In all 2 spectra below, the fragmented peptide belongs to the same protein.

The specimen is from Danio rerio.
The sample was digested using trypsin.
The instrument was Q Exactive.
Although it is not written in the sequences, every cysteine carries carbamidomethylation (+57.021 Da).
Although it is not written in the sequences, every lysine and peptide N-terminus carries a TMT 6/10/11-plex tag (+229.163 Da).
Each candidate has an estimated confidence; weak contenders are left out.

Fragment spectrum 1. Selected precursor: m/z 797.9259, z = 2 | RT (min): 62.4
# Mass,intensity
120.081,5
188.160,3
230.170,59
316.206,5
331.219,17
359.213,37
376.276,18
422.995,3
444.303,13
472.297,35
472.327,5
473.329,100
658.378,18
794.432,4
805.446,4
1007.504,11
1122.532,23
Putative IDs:
1. ELWFSDDPK - 99%
Labelled peaks:
  120.08 imm. F
  230.17 whole tag
  331.22 a1
  359.21 b1
  376.28 y1
  444.30 a2
  472.30 b2
  473.33 y2
  658.38 b3
  805.45 b4
  1007.50 b6
  1122.53 b7

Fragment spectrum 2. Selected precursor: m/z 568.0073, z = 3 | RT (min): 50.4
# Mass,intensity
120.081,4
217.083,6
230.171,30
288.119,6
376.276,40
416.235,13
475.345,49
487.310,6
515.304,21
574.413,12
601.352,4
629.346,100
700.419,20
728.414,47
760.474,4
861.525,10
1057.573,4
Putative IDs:
1. EGVNVITDAVVK - 99%
Labelled peaks:
  217.08 int. TD
  230.17 whole tag
  288.12 int. TDA
  376.28 y1
  416.24 b2
  475.35 y2
  487.31 a3
  515.30 b3
  574.41 y3
  601.35 a4
  629.35 b4
  700.42 a5
  728.41 b5
  760.47 y5
  861.53 y6
  1057.57 b8

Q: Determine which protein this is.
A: Apoptosis-inducing factor 1, mitochondrial (aifm1, A0A8M2BCB6).

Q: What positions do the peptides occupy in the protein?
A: ELWFSDDPK (315-323), EGVNVITDAVVK (496-507).

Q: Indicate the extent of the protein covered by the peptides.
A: The peptides include 21 of the 748 residues of the protein (3%).